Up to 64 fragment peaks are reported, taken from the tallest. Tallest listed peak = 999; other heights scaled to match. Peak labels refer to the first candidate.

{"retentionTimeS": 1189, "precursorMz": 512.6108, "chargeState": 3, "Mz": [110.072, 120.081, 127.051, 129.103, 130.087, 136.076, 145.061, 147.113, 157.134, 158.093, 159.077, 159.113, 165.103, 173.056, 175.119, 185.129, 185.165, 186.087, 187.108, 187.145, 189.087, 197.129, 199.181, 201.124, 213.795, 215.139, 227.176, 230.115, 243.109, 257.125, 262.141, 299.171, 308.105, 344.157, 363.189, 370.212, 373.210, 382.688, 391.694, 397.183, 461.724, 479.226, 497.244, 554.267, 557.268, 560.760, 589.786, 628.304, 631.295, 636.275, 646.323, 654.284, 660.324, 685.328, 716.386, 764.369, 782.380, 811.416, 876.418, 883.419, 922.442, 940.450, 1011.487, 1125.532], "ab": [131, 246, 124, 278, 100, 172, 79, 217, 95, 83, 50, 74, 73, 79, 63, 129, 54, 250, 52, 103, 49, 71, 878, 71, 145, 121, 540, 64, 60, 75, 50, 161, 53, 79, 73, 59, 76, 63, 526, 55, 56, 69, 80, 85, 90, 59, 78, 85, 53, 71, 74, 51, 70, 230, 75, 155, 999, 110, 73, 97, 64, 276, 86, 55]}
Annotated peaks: y8 at 782.380, a2 at 199.181, b2 at 227.176, y8 2+ at 391.694, y1-H2O at 129.103, y10 at 940.450, internal-AN at 186.087, y7 at 685.328, y1 at 147.113, internal-IAN at 299.171, y8-H2O at 764.369, imm H at 110.072, internal-IA at 185.129, y1-NH3 at 130.087, y9 at 883.419, internal-IA-CO at 157.134, y5 at 557.268, y11 at 1011.487, y12-H2O 2+ at 554.267, y6 at 628.304, internal-AN-CO at 158.093, y11-H2O 2+ at 497.244, internal-NAGT at 344.157, y13-H2O 2+ at 589.786, internal-ANA at 257.125, y14-H2O 2+ at 646.323, y3 at 363.189, y10-H2O at 922.442, internal-AGT at 230.115, y8-H2O 2+ at 382.688, internal-NAG at 243.109, internal-IANA at 370.212, y10-H2O 2+ at 461.724, y12 at 1125.532, internal-GT at 159.077, y2 at 262.141
Match: LLIANAGTPGAGHTDK
Assignment confidence: very high
Calculated monoisotopic mass: 1534.8104 Da; Precursor error: +0.1 ppm; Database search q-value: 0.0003; Measured neutral mass: 1534.811 Da; Termini: one end was not made by the enzyme; Order not fixed by the main ion series: I3-A4, G12-H13

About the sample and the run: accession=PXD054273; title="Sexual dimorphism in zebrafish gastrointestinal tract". Sample species: Danio rerio. GI tract homogenized in 1% SDS with sonication; proteins run ~2 cm into 12% SDS-PAGE, in-gel reduction, alkylation and trypsin digestion; peptides extracted with formic acid/acetonitrile; label-free LC-MS/MS on Q Exactive HF. Enzyme: trypsin. Instrument: Q Exactive HF; fragmentation: HCD.